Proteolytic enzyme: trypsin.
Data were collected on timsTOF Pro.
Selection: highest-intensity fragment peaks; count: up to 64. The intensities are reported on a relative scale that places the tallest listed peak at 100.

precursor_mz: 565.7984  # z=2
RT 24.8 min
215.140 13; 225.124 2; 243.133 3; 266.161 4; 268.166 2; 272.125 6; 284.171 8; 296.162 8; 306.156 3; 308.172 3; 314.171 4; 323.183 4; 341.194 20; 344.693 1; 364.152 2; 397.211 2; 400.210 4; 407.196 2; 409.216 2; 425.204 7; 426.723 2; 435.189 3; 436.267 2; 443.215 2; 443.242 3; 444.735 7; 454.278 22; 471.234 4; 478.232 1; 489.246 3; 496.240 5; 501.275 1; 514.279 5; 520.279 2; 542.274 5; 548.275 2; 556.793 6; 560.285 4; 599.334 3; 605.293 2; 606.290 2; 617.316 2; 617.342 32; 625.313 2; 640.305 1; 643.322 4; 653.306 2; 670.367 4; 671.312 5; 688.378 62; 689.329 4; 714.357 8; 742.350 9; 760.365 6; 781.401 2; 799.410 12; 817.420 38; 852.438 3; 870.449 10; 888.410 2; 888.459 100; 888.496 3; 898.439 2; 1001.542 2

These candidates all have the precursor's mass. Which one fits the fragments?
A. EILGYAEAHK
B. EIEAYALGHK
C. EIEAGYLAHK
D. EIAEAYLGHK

Choose D, EIAEAYLGHK. The counts of b and y ions that match are 6 for A, 11 for B, 9 for C and 15 for D.

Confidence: high
Peak annotations: y(2) (284.171); y(3) (341.194); y(4) (454.278); y(5) (617.342); y(6) (688.378); y(6)^2 (344.693); y(7) (817.420); y(7)^2 (409.216); y(8) (888.459); y(8)^2 (444.735); y(9) (1001.542); y(9)^2 (501.275); b(2) (243.133); b(3) (314.171); b(4) (443.215); y(2)-H2O (266.161); y(3)-H2O (323.183); y(4)-H2O (436.267); y(7)-H2O (799.410); y(7)-H2O^2 (400.210); y(8)-H2O (870.449); b(2)-H2O (225.124); b(3)-H2O (296.162); b(4)-H2O (425.204); b(5)-H2O (496.240); a(2) (215.140); p-H2O^2 (556.793); int. AEA (272.125); int. LGH (308.172); int. EAY (364.152); int. AEAY (435.189); int. YLGH (471.234)